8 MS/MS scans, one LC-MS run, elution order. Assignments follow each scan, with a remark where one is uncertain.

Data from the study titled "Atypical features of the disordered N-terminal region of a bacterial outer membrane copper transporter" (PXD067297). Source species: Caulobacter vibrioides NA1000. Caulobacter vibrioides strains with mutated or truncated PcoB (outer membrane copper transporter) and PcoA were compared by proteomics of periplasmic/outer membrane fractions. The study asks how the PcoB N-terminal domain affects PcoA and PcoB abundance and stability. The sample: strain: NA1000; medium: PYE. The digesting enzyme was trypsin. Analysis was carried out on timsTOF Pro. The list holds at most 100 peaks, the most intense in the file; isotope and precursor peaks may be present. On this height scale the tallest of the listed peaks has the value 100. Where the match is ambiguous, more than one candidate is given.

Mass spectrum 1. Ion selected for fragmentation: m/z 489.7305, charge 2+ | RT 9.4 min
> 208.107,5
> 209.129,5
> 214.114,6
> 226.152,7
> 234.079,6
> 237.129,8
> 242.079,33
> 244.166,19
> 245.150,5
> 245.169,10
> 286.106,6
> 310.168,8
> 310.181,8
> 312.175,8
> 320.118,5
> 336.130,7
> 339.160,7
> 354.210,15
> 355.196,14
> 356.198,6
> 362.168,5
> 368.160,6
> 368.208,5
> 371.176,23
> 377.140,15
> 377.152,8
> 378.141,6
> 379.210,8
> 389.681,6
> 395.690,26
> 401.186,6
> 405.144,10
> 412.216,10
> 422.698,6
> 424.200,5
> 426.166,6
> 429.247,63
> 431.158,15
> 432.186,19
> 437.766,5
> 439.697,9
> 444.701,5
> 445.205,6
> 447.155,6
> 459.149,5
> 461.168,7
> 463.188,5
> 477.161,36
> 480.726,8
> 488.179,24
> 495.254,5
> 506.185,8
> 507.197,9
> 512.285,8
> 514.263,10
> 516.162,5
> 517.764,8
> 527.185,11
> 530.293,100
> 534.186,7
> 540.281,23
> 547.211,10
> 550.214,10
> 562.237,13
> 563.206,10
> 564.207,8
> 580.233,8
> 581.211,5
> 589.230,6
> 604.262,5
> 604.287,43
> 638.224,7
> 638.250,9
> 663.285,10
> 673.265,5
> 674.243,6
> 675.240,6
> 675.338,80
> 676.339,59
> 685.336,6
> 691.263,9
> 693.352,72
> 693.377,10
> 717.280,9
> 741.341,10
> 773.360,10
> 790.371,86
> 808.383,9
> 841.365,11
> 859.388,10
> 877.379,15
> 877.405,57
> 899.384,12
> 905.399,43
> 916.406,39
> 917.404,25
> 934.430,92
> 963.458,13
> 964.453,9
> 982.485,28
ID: TSD[-18.0106]YTGQPK [80%]; TS[-18.0106]DYTGQPK [5%]
What each peak is (first sequence):
530.293	y5+
790.371	y7+
693.352	y6+
429.247	y4+
877.405	y8+
395.690	y7++
244.166	y2+
431.158	b4-H2O+
355.196	y3-NH3+
412.216	y4-NH3+
550.214	b5+
859.388	y8-H2O+
717.280	b7-H2O+
512.285	y5-H2O+
480.726	precursor-H2O++
286.106	b3+
589.230	b6-H2O+
356.198	y3-NH3+ 13C

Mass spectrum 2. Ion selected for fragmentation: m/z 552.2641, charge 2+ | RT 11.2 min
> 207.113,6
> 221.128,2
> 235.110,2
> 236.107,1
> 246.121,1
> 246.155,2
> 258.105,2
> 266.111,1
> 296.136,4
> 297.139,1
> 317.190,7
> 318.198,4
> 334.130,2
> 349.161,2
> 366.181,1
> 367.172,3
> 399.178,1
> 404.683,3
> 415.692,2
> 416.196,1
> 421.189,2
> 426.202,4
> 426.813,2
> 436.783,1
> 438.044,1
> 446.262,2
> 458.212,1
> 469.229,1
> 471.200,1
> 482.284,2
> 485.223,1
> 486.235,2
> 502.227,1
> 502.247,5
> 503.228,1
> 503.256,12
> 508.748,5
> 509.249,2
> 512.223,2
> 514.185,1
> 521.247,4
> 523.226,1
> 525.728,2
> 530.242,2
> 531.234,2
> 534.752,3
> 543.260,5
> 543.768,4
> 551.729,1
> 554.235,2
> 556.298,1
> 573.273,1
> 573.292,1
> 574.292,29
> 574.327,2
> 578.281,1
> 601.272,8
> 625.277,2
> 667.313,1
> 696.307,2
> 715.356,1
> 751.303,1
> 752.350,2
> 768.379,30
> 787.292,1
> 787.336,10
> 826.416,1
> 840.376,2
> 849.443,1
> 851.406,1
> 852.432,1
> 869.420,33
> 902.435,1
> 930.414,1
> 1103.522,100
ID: SFTH[+57.0215]AADAAR [90%]
Calculated monoisotopic mass: 1102.5156 Da; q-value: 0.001
What each peak is:
1103.522	precursor+
869.420	y8+
768.379	y7+
574.292	y6+
503.256	y5+
787.336	b7+
601.272	b5+
317.190	y3+
207.113	a2+
508.748	y9++
543.260	precursor-H2O++
296.136	internal TH[+57.0215]
367.172	internal TH[+57.0215]A
509.249	y9++ 13C
512.223	b4-H2O+
235.110	b2+
246.155	y2+
349.161	internal TH[+57.0215]A-H2O
297.139	internal TH[+57.0215] 13C
573.273	a5+
851.406	y8-H2O+

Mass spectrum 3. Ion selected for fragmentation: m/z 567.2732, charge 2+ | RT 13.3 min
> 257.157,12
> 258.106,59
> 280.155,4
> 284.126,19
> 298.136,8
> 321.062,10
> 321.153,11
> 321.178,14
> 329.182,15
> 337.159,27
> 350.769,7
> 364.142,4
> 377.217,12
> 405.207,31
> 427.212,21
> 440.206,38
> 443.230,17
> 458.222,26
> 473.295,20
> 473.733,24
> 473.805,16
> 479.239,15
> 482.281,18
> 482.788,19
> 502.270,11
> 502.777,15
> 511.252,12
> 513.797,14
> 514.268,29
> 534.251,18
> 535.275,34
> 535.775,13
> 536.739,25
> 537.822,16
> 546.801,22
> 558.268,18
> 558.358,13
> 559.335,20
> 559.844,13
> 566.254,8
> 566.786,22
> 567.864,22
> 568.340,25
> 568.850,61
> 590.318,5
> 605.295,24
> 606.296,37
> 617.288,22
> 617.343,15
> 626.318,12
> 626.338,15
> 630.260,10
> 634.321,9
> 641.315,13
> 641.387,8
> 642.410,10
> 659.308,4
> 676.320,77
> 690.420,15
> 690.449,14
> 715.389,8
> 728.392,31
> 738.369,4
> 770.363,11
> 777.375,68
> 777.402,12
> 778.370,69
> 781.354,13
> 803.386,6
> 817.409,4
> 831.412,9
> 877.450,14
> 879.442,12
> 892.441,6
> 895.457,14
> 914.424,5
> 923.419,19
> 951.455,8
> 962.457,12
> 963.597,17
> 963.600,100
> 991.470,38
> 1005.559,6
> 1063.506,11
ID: AADVTAAETER [99%]
Calculated monoisotopic mass: 1132.5360 Da; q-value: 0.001
What each peak is:
676.320	y6+
777.375	y7+
258.106	b3+
440.206	b5-H2O+
991.470	y9+
405.207	y3+
458.222	b5+
605.295	y5+
534.251	y4+
558.268	precursor-H2O++
511.252	b6-H2O+
659.308	y6-NH3+

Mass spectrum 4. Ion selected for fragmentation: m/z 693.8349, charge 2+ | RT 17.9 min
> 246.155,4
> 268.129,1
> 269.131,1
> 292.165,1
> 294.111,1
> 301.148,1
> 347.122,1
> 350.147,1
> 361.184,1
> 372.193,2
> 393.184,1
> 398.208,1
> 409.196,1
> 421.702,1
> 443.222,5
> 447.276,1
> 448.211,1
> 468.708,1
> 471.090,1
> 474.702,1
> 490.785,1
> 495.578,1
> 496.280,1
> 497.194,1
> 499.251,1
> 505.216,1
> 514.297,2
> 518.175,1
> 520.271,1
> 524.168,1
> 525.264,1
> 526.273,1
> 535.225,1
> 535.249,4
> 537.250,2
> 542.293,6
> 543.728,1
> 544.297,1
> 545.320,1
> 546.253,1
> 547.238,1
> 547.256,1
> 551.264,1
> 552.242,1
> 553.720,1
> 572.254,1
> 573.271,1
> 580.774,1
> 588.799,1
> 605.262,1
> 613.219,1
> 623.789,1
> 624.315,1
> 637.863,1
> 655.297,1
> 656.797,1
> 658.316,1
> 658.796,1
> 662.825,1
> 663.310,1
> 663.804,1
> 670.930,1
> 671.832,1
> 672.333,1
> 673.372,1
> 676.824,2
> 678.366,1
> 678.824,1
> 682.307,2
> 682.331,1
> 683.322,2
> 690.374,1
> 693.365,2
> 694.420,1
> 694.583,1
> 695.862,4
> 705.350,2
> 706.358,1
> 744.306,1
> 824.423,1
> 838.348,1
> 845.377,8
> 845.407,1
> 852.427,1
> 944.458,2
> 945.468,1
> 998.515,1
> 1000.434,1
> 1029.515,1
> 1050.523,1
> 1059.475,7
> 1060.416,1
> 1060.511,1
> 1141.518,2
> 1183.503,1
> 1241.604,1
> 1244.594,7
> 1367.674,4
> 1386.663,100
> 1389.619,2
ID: AAK[+57.0215]DVYFSSDAR [75%]
What each peak is:
1386.663	precursor+
845.377	y7+
1059.475	y9+
1244.594	y10+
542.293	b5+
443.222	b4+
535.249	y5+
246.155	y2+
1141.518	b10+
705.350	b6+
944.458	y8+
514.297	a5+
682.307	y6+
706.358	b6+ 13C
945.468	y8+ 13C
361.184	y3+
448.211	y4+
525.264	b5-NH3+
852.427	b7+
658.316	y11++

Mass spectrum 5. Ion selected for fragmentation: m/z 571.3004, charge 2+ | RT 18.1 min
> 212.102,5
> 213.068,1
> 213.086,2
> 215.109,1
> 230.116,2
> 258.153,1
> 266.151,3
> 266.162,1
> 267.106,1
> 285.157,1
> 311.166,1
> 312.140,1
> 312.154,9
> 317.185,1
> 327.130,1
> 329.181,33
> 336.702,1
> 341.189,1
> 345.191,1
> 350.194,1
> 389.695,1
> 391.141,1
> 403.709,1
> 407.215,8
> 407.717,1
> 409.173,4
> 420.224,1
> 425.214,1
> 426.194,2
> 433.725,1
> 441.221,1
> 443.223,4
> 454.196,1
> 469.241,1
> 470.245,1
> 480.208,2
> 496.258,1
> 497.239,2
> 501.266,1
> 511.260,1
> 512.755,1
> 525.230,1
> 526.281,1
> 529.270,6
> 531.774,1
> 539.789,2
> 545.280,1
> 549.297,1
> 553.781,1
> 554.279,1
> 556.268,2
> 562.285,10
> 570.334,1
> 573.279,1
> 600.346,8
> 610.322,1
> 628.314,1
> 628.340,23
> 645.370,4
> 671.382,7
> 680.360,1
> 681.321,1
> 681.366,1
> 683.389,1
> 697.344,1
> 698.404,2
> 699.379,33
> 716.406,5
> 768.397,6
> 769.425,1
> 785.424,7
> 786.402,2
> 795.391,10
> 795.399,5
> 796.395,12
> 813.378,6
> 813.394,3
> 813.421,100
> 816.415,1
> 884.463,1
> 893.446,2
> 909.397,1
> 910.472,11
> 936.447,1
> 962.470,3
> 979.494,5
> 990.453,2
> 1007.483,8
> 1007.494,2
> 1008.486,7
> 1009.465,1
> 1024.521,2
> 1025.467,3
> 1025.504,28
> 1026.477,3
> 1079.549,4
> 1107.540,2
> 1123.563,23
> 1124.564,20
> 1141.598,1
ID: TRSPSVANPNV [99%]
Calculated monoisotopic mass: 1140.5887 Da; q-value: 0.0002
What each peak is:
813.421	b8+
329.181	y3+
699.379	b7+
628.340	b6+
796.395	b8-NH3+
910.472	b9+
562.285	precursor-H2O++
312.154	y3-NH3+
407.215	b8++
600.346	a6+
671.382	a7+
785.424	a8+
529.270	b5+
212.102	internal NP
795.399	b8-H2O+
443.223	y4+
893.446	b9-NH3+
1024.521	b10+
426.194	y4-NH3+
497.239	y5-NH3+
1007.494	b10-NH3+
350.194	b7++
1141.598	precursor+
469.241	internal PSVAN
610.322	b6-H2O+
425.214	b4-NH3+
512.755	b10++
511.260	b5-H2O+
407.717	b8++ 13C
258.153	b2+
285.157	internal VAN
341.189	b7-H2O++
345.191	b3+

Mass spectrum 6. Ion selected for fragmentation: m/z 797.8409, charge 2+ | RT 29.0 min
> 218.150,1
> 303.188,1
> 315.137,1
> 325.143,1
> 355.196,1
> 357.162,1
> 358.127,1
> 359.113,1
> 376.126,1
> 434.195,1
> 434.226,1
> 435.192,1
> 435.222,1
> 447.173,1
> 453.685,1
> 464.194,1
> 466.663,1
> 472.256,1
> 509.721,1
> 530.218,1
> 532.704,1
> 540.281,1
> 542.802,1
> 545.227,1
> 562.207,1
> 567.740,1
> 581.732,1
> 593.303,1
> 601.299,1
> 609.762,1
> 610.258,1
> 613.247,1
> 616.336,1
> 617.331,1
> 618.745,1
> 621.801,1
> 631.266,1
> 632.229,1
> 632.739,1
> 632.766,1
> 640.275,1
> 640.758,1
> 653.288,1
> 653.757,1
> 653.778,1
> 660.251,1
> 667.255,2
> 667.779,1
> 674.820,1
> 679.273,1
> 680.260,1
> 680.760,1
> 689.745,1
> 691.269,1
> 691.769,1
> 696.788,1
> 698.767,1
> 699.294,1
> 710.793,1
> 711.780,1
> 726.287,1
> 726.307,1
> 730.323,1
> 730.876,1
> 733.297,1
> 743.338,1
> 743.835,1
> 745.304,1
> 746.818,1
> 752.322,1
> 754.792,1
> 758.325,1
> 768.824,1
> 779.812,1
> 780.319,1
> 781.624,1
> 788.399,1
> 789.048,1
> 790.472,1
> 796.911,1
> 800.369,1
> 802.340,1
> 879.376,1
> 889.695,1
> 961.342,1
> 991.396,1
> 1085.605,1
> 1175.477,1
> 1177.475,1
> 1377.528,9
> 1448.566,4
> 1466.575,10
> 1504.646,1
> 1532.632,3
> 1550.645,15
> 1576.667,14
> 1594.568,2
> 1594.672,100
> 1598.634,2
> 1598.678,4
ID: no peptide assigned

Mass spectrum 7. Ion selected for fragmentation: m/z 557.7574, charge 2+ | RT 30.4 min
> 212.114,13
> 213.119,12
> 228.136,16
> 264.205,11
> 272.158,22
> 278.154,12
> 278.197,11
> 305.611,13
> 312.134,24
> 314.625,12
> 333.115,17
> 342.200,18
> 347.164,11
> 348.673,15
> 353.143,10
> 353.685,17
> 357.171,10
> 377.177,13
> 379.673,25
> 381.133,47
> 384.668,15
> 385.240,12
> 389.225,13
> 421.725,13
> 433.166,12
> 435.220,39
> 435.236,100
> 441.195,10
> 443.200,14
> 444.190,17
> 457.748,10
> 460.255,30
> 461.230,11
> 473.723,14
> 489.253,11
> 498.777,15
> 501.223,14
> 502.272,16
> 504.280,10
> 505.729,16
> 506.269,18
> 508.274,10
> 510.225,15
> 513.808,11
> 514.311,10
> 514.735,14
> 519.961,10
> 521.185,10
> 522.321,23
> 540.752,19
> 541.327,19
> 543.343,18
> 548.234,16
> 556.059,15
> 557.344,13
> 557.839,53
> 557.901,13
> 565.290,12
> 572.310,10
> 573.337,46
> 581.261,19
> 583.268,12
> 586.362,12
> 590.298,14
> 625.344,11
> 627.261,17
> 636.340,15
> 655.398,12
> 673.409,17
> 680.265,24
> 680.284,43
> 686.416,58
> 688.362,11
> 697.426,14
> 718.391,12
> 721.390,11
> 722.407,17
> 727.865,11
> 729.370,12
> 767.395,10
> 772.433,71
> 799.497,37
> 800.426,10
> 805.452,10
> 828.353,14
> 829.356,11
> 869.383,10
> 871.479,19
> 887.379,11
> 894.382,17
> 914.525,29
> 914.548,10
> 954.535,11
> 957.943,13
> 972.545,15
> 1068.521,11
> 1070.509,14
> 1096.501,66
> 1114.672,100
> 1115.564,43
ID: not identified

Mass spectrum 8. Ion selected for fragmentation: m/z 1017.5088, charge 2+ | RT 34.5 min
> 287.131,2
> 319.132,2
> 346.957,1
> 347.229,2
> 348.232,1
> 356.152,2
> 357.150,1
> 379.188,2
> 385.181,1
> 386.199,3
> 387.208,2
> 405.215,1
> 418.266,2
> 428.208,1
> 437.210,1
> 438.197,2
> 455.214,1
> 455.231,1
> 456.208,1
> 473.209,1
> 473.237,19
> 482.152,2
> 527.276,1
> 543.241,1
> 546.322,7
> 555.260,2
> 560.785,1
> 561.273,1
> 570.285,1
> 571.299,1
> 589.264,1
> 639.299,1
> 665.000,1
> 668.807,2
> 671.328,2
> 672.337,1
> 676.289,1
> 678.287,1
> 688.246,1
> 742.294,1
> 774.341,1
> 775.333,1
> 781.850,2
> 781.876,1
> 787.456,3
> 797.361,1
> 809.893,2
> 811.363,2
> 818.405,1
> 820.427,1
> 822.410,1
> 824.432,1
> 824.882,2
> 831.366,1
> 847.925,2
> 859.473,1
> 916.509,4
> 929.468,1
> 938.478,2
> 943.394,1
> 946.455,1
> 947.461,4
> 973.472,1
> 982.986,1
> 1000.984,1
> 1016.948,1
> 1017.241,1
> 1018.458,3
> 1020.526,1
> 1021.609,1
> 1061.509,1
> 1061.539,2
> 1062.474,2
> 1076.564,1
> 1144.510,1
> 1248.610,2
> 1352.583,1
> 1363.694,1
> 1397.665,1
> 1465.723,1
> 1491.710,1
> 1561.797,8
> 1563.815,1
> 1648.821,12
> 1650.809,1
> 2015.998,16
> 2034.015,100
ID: ASQVSPTFQN[+0.9840]GEQIQASLK [90%]; ASQVSPTFQ[+0.9840]NGEQIQASLK [10%]
Calculated monoisotopic mass: 2033.0065 Da
What each peak is (first sequence):
2034.015	precursor+
473.237	b5+
1648.821	y15+
1561.797	y14+
546.322	y5+
916.509	y8+
787.456	y7+
386.199	b4+
671.328	b7+
938.478	y17++
287.131	b3+
347.229	y3+
418.266	y4+
1061.509	b10+
589.264	internal PTFQN[+0.9840]
456.208	b5-NH3+
818.405	b8+
929.468	y17-H2O++
946.455	b9+
672.337	b7+ 13C
570.285	b6+
455.231	b5-H2O+
1363.694	y12+
973.472	y18-NH3++
348.232	y3+ 13C